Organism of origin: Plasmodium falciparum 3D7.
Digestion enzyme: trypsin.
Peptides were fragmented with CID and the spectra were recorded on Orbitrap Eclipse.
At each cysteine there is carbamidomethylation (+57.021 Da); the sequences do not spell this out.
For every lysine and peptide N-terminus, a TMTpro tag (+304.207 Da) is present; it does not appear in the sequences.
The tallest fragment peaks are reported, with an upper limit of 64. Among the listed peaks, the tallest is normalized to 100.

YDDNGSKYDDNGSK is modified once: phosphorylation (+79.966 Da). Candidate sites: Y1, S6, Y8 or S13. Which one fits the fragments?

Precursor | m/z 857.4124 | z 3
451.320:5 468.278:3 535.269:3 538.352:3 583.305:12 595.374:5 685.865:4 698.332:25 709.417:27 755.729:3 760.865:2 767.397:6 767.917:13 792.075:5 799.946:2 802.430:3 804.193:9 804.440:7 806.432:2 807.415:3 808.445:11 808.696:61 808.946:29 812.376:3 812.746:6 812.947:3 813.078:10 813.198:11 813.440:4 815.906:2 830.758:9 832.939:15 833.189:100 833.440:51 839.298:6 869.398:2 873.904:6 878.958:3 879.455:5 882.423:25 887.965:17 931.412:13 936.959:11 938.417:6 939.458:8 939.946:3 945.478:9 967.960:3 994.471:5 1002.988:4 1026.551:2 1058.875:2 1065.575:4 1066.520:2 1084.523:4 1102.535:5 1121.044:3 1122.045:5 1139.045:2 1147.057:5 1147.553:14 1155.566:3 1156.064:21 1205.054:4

S6 carries the modification: YDDNGS[Phospho]KYDDNGSK. The modification must be on S6, not on Y8, to fit y8^2 at 767.917 and y7 at 1102.535. Localization to S6 is in line with b2 at 583.305, b3 at 698.332 and y11^2 at 936.959; localization to Y1 is not. Localization to S6 is in line with y4 at 709.417, y8^2 at 767.917 and b10^2 at 931.412; localization to S13 is not.

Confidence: 0.99
Peak identities:
451.320: y1
538.352: y2
595.374: y3
709.417: y4
1102.535: y7
767.917: y8^2
936.959: y11^2
994.471: y12^2
468.278: b1
583.305: b2
698.332: b3
812.376: b4
869.398: b5
873.904: b9^2
931.412: b10^2
806.432: y5-H2O
807.415: y5-NH3
1084.523: y7-H2O
802.430: y9-H3PO4^2
887.965: y11-H3PO4^2
945.478: y12-H3PO4^2
1002.988: y13-H3PO4^2
938.417: b6-H3PO4
685.865: b7-H3PO4^2
767.397: b8-H3PO4^2
882.423: b10-H3PO4^2
967.960: b12-H3PO4^2